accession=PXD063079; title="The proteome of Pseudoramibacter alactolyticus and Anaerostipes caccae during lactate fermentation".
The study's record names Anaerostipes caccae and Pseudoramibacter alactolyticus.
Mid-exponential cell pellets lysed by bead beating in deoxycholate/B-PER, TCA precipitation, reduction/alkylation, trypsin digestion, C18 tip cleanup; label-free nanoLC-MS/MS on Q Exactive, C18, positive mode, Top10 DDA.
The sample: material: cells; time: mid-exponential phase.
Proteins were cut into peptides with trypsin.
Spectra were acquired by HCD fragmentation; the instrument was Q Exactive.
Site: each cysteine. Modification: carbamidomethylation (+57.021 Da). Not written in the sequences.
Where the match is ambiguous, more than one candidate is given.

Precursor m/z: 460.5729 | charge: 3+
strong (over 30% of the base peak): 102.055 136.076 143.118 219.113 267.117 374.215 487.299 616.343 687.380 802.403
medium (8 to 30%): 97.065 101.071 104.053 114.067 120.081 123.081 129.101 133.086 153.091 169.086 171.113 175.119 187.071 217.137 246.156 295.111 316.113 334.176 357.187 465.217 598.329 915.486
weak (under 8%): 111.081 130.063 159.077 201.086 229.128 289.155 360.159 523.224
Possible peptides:
1. GLYMLDAELQAR, probability 0.99
Mods: none
Molecular formula: C60H98N16O19S
Mass error: +3.9 ppm
Intensity explained: 80%
Bond coverage: 10 of 11
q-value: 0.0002
From protein: Ferritin (ANACAC_03530, B0MIS5)
Order not shown by the fragments: G1-L2
Peak annotations: 136.076 [Imm-Y], 143.118 [a2], 487.299 [y4], 374.215 [y3], 102.055 [Imm-E], 802.403 [y7], 616.343 [y5], 687.380 [y6], 267.117 [internal YM-CO], 175.119 [y1], 915.486 [y8], 246.156 [y2], 357.187 [y3-NH3], 334.176 [b3], 295.111 [internal YM], 171.113 [b2], 101.071 [Imm-Q], 104.053 [Imm-M], 316.113 [internal DAE], 187.071 [internal DA], 598.329 [y5-H2O], 465.217 [b4], 159.077 [internal DA-CO], 201.086 [internal AE], 360.159 [internal MLD], 523.224 [internal YMLD], 229.128 [y2-NH3]